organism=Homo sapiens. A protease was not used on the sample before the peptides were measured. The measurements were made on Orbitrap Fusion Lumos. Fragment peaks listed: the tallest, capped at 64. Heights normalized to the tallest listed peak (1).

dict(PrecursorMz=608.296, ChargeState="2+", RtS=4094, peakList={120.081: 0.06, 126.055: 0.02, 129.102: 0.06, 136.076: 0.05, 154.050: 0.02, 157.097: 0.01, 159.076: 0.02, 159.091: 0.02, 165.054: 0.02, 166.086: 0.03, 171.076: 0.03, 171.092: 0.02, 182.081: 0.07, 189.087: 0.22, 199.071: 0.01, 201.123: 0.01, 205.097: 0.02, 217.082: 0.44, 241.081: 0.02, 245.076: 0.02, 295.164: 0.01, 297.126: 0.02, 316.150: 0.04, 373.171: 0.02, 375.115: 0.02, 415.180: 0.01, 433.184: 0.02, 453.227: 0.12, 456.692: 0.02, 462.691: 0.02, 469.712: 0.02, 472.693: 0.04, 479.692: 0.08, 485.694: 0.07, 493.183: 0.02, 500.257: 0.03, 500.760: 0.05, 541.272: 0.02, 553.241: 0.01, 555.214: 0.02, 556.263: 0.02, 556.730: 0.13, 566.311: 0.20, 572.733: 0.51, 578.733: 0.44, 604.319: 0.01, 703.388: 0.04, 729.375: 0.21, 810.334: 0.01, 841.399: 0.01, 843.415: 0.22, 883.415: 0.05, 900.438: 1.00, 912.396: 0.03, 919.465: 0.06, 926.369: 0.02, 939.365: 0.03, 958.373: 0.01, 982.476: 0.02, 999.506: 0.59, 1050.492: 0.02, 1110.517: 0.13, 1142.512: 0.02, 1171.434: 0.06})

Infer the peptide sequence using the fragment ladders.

The precursor, m/z 608.296 with charge state 2+, has neutral mass 1214.577 Da.

y ladder, read from the C-terminal end, beginning with water plus a proton (19.018):
y1 166.086: +147.068 = F
y2 297.126: +131.040 = M
y3 453.227: +156.101 = R
y4 566.311: +113.084 = L/I
y5 729.375: +163.064 = Y
y6 843.415: +114.040 = N
y7 900.438: +57.023 = G
y8 999.506: +99.068 = V
Gap between the last y ion and the whole peptide (MH+): 216.08 = a gap that could be C + L/I, or D + T, or E + S

b ions in order from the N-terminus, measured from a proton (1.007):
b2 217.082: +216.075 = a gap that could be C + L/I, or D + T, or E + S
b3 316.150: +99.068 = V
b4 373.171: +57.021 = G
b(n) 919.465: +546.294 = an open gap
Last b -> MH+ - H2O (whole peptide): 278.11 = a gap that could be D + Y, or F + M

The steps fix <gap 216.075>VGNYLRMF, where a mass stands for residues that they leave open. Each L may be isoleucine.

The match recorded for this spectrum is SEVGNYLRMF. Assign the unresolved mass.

- SE: calculated 216.075, observed 216.075
Its calculated mass is 1214.575 Da, and the precursor gives 1214.577.

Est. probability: 99%
Explained peaks:
m/z 120.08: immonium F
m/z 129.10: int VG-CO
m/z 136.08: immonium Y
m/z 157.10: int VG
m/z 166.09: y1+
m/z 189.09: a2+
m/z 199.07: b2-H2O+
m/z 217.08: b2+
m/z 297.13: y2+
m/z 316.15: b3+
m/z 373.17: b4+
m/z 453.23: y3+
m/z 500.26: y8++
m/z 556.26: y9-NH3++
m/z 566.31: y4+
m/z 729.38: y5+
m/z 843.42: y6+
m/z 883.42: y7-NH3+
m/z 900.44: y7+
m/z 919.47: b8+
m/z 982.48: y8-NH3+
m/z 999.51: y8+